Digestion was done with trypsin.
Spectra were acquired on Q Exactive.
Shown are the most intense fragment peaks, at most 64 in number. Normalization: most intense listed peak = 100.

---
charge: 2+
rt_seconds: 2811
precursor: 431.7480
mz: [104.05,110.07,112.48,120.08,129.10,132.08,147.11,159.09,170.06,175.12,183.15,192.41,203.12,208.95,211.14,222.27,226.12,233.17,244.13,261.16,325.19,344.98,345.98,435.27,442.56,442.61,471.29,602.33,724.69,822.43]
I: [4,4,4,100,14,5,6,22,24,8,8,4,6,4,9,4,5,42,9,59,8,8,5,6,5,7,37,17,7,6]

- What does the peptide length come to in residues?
  Number of residues: 7.

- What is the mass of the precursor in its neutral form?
  861.481 Da, from (m/z − 1.00728) × 2.

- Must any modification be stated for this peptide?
  The answer is no.

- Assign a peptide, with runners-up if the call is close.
  LFMPLNK
Conf.: 90%

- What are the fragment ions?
  104.05 = M immonium, 120.08 = F immonium, 129.10 = y(1)-H2O, 147.11 = y(1), 183.15 = PL-CO internal, 211.14 = PL internal, 233.17 = a(2), 244.13 = y(2)-NH3, 261.16 = b(2), 325.19 = PLN internal, 471.29 = y(4), 602.33 = b(5)